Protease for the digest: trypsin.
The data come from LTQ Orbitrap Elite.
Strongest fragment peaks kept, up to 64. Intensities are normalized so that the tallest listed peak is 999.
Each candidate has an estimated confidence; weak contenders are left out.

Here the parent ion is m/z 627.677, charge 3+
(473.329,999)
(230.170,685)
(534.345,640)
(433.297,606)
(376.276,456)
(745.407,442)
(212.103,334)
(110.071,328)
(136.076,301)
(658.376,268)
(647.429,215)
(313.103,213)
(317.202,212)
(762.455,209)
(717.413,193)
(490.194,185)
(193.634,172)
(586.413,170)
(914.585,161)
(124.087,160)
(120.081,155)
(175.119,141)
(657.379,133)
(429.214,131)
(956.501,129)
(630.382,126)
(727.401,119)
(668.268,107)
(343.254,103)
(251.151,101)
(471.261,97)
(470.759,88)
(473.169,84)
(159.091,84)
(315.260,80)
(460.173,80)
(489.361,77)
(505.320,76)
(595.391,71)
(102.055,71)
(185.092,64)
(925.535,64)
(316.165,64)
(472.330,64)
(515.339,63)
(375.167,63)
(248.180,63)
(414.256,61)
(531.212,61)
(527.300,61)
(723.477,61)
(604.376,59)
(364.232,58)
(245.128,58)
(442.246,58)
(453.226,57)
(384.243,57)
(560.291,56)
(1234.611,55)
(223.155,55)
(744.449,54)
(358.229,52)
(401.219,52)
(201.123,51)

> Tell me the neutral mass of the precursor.
In daltons, 1880.009, from (m/z − 1.00728) × 3.

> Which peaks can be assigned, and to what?
376.276 -> y1 +K[+229.1629], 433.297 -> y2 +G, 534.345 -> y3 +T, 647.429 -> y4 +L, 762.455 -> y5 +D, 317.202 -> b1 +[+229.1629]-S, 414.256 -> b2 +P, 658.376 -> b4 +PF, 745.407 -> b5 +S, 956.501 -> b7 +PN, 744.449 -> y5-H2O, 727.401 -> b5-H2O, 630.382 -> a4, 717.413 -> a5, 375.167 -> internal-PNY, 429.214 -> internal-PPFS, 490.194 -> internal-PNYD, 120.081 -> imm. F, 136.076 -> imm. Y, 230.170 -> tag ion

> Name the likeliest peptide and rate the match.
[+229.1629]-SPPFSPNYDLTGK[+229.1629]
Confidence in the match: 99%
Runners-up: -

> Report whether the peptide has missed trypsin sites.
It has none.

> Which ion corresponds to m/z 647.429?
The identity of the m/z 647.429 peak is y4: the last 4 residues (LTGK), charge 1+.

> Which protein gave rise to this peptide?
small monomeric GTPase (Rab37, D4A0G7), residues 19 to 31.

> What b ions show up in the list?
b1, b2, b4, b5 and b7.